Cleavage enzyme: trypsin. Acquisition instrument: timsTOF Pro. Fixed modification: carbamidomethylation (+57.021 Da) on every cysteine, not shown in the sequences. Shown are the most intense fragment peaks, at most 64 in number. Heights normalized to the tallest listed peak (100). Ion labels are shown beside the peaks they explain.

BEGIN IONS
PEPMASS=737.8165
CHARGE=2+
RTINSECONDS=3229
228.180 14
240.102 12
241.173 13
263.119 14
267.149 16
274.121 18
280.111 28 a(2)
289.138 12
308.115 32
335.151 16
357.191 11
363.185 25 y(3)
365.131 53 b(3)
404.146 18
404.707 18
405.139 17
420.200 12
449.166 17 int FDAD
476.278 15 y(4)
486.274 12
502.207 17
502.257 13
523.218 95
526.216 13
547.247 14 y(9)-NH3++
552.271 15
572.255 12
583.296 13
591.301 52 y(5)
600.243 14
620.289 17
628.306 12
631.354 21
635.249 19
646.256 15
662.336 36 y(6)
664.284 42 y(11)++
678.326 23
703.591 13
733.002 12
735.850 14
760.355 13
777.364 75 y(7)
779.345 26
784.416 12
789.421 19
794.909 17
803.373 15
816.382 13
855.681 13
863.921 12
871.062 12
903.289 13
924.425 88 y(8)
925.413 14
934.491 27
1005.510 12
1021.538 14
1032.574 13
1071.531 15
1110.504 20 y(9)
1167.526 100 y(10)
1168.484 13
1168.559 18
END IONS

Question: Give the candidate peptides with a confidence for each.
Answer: FCGWFDADLSEK
Match confidence: 0.99

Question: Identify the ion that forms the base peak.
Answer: Ion: y(10). m/z: 1167.526. Corresponds to the last 10 residues (GWFDADLSEK), charge 1+.

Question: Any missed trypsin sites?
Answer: No site was missed.